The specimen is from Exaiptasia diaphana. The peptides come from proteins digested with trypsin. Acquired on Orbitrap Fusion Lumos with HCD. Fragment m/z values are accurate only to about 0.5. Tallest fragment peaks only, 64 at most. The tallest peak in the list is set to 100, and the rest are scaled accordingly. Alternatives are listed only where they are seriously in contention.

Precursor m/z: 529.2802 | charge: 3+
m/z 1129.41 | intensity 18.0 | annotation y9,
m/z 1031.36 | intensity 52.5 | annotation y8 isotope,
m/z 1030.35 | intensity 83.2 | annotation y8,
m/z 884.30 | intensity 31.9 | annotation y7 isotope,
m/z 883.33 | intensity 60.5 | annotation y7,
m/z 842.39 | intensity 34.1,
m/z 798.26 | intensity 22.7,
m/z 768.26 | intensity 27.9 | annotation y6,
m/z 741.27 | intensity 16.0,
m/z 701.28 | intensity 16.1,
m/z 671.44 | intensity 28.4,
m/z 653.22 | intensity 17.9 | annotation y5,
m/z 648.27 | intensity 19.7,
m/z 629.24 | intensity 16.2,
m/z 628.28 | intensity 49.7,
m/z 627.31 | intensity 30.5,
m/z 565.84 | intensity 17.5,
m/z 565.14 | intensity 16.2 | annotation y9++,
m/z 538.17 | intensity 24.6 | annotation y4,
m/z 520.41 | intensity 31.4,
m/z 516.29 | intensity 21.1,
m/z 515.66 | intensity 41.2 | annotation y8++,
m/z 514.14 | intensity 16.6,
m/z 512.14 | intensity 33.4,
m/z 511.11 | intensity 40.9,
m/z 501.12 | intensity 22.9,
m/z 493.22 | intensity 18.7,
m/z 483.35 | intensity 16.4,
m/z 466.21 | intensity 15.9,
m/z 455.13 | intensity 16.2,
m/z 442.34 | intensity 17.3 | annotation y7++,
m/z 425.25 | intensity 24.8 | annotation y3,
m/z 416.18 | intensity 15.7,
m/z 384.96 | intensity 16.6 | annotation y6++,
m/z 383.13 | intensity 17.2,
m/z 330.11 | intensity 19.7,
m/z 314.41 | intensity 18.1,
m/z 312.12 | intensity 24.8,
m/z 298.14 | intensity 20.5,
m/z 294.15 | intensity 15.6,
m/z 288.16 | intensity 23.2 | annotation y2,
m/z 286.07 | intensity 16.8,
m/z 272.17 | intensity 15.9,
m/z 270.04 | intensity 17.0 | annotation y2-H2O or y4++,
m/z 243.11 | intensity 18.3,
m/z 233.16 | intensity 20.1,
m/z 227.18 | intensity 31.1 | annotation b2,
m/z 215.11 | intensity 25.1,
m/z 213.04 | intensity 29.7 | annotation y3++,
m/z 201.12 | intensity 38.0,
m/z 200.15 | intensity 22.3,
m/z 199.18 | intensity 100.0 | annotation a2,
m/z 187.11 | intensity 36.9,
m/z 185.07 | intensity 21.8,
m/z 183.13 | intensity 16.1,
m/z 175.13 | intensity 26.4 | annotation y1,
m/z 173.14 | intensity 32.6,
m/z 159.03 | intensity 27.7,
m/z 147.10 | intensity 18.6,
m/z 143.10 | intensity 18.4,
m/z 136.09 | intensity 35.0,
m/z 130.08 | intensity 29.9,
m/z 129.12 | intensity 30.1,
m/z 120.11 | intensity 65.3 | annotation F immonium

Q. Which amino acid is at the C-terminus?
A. R, arginine.

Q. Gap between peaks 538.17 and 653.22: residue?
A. A residue mass of 115.03, that of aspartate (D), matches the observed gap of 115.05.

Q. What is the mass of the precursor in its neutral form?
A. The value is 1584.819 Da, the product of (m/z − 1.00728) and 3.

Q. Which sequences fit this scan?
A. LIETVFDDDLHLR
Match confidence: confident, 99%

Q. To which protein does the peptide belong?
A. 2-amino-3-carboxymuconate-6-semialdehyde decarboxylase (A0A913XMW4), residues 306 to 318.